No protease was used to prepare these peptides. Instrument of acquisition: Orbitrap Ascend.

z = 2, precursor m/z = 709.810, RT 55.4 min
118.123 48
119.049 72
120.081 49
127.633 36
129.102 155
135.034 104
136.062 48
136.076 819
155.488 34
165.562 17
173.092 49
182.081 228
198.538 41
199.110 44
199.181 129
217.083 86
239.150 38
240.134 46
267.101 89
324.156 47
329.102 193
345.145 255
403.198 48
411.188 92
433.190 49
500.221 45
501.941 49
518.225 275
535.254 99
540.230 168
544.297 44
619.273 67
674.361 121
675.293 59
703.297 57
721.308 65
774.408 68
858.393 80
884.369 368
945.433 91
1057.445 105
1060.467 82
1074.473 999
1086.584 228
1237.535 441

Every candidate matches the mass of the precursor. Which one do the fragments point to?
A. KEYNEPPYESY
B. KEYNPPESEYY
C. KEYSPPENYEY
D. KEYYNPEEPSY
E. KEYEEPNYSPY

B: KEYNPPESEYY. The counts of b and y ions that match are 6 for A, 9 for B, 4 for C, 4 for D and 3 for E.

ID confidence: 0.99
Peak identities:
Imm-Y	136.076
y1	182.081
int(ES)	217.083
b2-H2O	240.134
int(PPE)	324.156
y2	345.145
b3-H2O	403.198
int(PPES)	411.188
b4-NH3	518.225
b4	535.254
int(PPESE)	540.230
b10^2	619.273
int(PPESEY)	703.297
b7	858.393
y7	884.369
b8	945.433
b9-NH3	1057.445
b9	1074.473
b10	1237.535